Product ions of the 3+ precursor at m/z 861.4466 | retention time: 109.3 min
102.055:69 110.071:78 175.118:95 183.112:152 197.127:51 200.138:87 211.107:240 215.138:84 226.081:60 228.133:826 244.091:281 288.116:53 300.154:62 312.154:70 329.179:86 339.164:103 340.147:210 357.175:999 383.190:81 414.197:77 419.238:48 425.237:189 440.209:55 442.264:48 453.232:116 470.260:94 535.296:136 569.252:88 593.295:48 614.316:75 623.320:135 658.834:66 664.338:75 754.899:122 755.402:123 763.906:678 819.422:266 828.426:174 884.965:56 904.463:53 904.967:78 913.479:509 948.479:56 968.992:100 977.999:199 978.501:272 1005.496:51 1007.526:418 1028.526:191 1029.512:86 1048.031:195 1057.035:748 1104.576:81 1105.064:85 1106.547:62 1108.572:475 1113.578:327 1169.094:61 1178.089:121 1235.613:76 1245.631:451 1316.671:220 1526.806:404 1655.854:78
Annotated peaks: imm E (102.06), imm H (110.07), y1+ (175.12), int PV (197.13), a2+ (200.14), b2-NH3+ (211.11), int NE-H2O (226.08), b2+ (228.13), int NE (244.09), int GTE (288.12), int ELG (300.15), a3+ (329.18), b3-H2O+ (339.16), b3-NH3+ (340.15), b3+ (357.18), int NELG (414.20), int PLAH (419.24), int PVEN (440.21), a4+ (442.26), b4-NH3+ (453.23), b4+ (470.26), y4+ (535.30), y10-H2O++ (614.32), y10++ (623.32), y11++ (658.83), y5+ (664.34), y13-H2O++ (754.90), y13-H2O++ iso1 (755.40), y13++ (763.91), y14-H2O++ (819.42), y14++ (828.43), y15++ (884.97), y16-NH3++ (904.97), y16++ (913.48), y17-H2O++ (968.99), y17++ (978.00), y17++ iso1 (978.50), y8+ (1007.53), y18++ (1028.53), y19-H2O++ (1048.03), y19++ (1057.04), y20-H2O++ (1104.58), y20-NH3++ (1105.06), y9+ (1108.57), y20++ (1113.58), y21-H2O++ (1169.09), y21++ (1178.09), y10+ (1245.63), y11+ (1316.67), y13+ (1526.81), y14+ (1655.85)
First choice: LNELGTEGIEPLAHTFPVENVFR (prob. 99%)
Modifications: none
Elemental formula: C117H180N30O36
Precursor error: +0.1 ppm
Matched intensity: 91%
Cleavages seen: 16 of 22
Protein's organism: Blautia producta
Observed mass: 2581.318 Da
Stretches of unproven order: L1-N2, P11-L12, F16-V18, N20-F22

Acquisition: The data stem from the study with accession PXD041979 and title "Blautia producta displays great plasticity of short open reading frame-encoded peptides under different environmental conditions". Source species: Blautia producta ATCC 27340 = DSM 2950. Sample conditions: strain: DSM 2950; genome: CP039126; material: cells; time: exponential phase; medium: YCFA; extract: low-molecular-weight fraction, basic depletion (ACN/TEAB). For digestion, trypsin was used. Method used for fragmentation: HCD.